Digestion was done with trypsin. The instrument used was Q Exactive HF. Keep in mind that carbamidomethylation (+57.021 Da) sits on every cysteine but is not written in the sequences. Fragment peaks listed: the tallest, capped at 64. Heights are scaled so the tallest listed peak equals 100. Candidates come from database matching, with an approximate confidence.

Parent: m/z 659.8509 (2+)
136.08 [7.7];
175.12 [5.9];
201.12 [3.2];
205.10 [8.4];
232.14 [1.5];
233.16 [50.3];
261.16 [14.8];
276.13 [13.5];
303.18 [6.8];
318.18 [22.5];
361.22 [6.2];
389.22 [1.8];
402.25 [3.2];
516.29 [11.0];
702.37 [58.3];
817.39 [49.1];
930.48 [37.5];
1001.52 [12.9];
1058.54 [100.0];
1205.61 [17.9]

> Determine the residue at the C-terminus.
Lysine, K.

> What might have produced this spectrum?
KM[Oxidation]LQHYLQNK [fairly high, 90%]

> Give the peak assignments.
- 136.08: imm. Y
- 276.13: b2
- 361.22: a3
- 389.22: b3
- 817.39: b6
- 930.48: b7
- 1058.54: b8

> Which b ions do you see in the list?
b2, b3, b6, b7 and b8.